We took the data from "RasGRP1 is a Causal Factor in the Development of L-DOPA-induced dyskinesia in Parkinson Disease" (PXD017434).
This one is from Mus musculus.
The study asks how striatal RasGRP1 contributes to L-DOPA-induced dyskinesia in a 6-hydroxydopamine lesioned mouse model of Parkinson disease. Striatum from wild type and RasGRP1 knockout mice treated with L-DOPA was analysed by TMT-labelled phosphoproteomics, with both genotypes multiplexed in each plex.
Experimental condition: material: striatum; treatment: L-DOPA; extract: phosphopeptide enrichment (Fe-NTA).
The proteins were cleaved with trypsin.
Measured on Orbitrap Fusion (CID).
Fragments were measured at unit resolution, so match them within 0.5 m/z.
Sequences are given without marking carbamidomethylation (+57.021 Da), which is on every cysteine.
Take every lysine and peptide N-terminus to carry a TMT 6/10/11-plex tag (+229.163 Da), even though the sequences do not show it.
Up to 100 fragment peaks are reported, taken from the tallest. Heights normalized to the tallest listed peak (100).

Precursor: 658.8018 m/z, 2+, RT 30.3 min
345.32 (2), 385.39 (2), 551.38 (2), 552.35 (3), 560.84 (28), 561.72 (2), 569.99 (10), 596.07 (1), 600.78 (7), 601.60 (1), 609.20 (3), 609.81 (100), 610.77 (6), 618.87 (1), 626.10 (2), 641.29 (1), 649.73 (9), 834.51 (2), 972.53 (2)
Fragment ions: 345.32 [b1], 385.39 [y3], 551.38 [y5-H3PO4], 552.35 [y4], 609.81 [parent-H3PO4^2+], 649.73 [parent-H2O^2+], 834.51 [b5-H3PO4]
Call: DRS[Phospho]PS[Phospho]PLR
Estimated probability: 99%
PTMs: phosphorylation on S3 and phosphorylation on S5
Intensity explained: 65%
Bond coverage: 3 of 7
Species: Mus musculus
Observed mass: 1315.589 Da
Residues whose order the peaks leave open: R2-P4, P6-R8